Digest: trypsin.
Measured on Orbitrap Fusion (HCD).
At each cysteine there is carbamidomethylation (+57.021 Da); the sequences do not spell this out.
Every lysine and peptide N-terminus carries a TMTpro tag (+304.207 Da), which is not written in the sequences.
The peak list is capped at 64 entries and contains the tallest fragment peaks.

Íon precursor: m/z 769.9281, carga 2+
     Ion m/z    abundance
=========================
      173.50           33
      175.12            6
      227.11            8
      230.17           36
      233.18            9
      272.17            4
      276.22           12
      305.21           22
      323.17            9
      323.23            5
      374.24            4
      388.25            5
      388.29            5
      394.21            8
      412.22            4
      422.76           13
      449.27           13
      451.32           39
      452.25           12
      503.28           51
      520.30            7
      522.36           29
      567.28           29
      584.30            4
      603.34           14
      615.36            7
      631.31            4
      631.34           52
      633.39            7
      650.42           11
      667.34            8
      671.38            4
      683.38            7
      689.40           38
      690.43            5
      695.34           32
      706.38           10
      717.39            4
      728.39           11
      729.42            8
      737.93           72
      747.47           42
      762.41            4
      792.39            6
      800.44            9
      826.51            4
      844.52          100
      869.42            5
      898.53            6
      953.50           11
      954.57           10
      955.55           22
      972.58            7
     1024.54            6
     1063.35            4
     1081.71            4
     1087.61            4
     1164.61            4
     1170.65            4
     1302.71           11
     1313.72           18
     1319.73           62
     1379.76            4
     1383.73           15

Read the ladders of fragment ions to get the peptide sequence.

Precursor at m/z 769.9281 and 2+, hence neutral mass 1537.842 Da.

y ions read from the C-terminal end; the starting point is water plus a proton (19.018):
y1 451.32: +432.30 = K(+304.21)
y2 522.36: +71.04 = A
y3 650.42: +128.06 = Q
y4 747.47: +97.05 = P
y5 844.52: +97.05 = P
y6 972.58: +128.06 = Q
y7 1087.61: +115.03 = D
Final y -> MH+: 451.24 = M(+15.99) with the terminal +304.21

b ladder as read from the N-terminus, with a proton (1.007) as the base:
b1 452.25: +451.24 = M(+15.99) with the terminal +304.21
b2 567.28: +115.03 = D
b3 695.34: +128.06 = Q
b4 792.39: +97.05 = P

Matched peptide: M[Oxidation]DQPPQAK. Calculated mass: 1537.842 Da.

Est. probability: 99%
Assignments: 844.52 (y5), 737.93 (p-CH4SO^2), 631.34 (b3-CH4SO), 503.28 (b2-CH4SO), 747.47 (y4), 451.32 (y1), 695.34 (b3), 522.36 (y2), 567.28 (b2), 305.21 (intact tag), 955.55 (y6-NH3), 422.76 (y5^2), 452.25 (b1), 650.42 (y3), 953.50 (b6-CH4SO), 728.39 (b4-CH4SO), 323.17 (internal-QPP), 394.21 (internal-PPQA), 667.34 (a3), 633.39 (y3-NH3), 972.58 (y6), 792.39 (b4), 1024.54 (b7-CH4SO), 374.24 (y4^2), 1087.61 (y7)